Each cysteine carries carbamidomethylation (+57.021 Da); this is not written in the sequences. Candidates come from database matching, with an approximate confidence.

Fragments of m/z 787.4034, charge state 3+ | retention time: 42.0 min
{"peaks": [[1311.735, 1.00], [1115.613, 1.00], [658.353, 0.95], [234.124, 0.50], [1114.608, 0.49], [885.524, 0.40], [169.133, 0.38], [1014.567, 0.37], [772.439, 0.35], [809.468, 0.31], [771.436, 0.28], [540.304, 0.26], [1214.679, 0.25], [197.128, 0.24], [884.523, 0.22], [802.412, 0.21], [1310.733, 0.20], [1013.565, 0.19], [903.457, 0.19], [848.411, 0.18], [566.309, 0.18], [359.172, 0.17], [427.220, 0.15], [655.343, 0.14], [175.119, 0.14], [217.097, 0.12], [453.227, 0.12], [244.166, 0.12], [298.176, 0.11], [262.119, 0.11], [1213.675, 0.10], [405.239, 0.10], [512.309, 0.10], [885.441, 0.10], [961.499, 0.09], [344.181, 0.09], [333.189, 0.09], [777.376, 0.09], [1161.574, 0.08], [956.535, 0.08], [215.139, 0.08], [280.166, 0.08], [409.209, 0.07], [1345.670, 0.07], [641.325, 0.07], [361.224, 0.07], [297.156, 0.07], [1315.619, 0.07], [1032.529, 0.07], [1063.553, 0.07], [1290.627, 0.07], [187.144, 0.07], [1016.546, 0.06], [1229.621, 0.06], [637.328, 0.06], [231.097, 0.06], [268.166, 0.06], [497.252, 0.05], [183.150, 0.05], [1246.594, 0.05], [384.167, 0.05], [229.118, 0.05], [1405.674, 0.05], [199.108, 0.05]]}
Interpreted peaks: -
Candidates, best first: no peptide assigned

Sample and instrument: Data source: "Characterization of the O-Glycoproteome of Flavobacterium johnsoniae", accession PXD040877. Sample organism: Flavobacterium johnsoniae UW101. Enzyme: trypsin. The instrument was Orbitrap Fusion Lumos.